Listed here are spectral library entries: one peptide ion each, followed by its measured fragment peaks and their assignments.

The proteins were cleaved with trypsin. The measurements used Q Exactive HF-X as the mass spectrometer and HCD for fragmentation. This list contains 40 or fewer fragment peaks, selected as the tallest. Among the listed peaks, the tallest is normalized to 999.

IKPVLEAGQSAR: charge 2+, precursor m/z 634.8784
129.1041 999
130.0882 112
147.1147 224
169.1360 168
171.1514 347
175.1213 310 y1
197.1310 192
199.1466 153
217.0844 81
242.1894 129 b2
246.1843 104
271.1797 75
288.2068 426
310.2173 56 PVL internal
346.1292 106
347.1322 130
417.2514 77
418.2546 164
508.2612 69
514.2872 459 y10++
518.2759 83 y5
536.7706 595
546.3329 109
578.3370 115 y11++
586.3056 298
589.3127 120 y6
616.3242 68
617.3016 89
617.3764 70
718.3556 140 y7
725.3488 57
754.4286 138
831.4418 273 y8
855.4860 110
926.4250 86
954.4642 55
1025.4949 186
1027.5669 717 y10
1072.5337 336
1124.5629 101
Estimated confidence: very high

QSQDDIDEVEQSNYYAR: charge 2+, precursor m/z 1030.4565
101.0727 206 a1
175.1214 262 y1
198.0900 113 b2-H2O
216.1010 152 b2
246.1594 300 y2
300.9343 142
309.1231 257
326.1505 124 b3-H2O
327.1343 292 b3-NH3
344.1572 171 b3
359.1243 154 QDD internal
409.2253 371 y3
441.1765 159 b4-H2O
442.1633 240 b4-NH3
459.1859 115 b4
539.1805 185
556.2065 318 b5-H2O
557.1919 931 b5-NH3
560.2695 317
572.2921 197 y4
574.2169 151 b5
669.2952 155 b6-H2O
670.2782 318 b6-NH3
686.3367 232 y5
687.3089 138 y11++
773.3672 542 y6
784.3216 137 b7-H2O
901.4277 523 y7
914.3555 125 b8-NH3
1012.4476 245
1013.4360 250 y8-NH3
1021.4537 925 p-H2O++
1129.5430 635 y9
1258.5858 426 y10
1263.6389 250
1264.6395 323
1373.6139 999 y11
1486.7013 206 y12
1601.7280 146 y13
1716.7539 156 y14
Estimated confidence: very high